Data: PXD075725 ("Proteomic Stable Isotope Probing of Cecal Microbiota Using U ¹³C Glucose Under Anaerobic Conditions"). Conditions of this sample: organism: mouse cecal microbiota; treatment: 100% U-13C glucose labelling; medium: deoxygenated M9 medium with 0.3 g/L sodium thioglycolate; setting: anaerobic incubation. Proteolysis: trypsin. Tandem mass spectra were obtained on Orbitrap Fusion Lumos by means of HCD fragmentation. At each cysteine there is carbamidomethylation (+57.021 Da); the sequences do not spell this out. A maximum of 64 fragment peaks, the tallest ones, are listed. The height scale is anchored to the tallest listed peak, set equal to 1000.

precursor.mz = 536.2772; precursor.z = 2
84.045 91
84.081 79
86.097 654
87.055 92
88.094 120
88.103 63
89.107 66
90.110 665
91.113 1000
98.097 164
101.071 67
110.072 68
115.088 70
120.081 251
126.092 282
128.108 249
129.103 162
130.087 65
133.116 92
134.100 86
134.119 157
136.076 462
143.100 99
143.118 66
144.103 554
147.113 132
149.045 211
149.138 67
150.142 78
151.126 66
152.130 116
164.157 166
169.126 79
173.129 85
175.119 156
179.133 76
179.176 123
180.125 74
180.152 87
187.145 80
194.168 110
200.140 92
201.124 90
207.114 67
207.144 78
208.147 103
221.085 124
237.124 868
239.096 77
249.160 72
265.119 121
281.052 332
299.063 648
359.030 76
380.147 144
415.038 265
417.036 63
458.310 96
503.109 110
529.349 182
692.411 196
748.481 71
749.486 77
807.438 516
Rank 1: TYDYAVALR
P(correct): 80%
Next best: TYDYAVAIR (prob. 20%)
Neutral mass: 1070.540 Da
Fragment annotation, taking the likeliest candidate: immonium L/I = 86.097; immonium Y = 136.076; y1+ = 175.119; a2+ = 237.124; b2+ = 265.119; b3+ = 380.147; y4+ = 458.310; y5+ = 529.349; y6+ = 692.411; y7+ = 807.438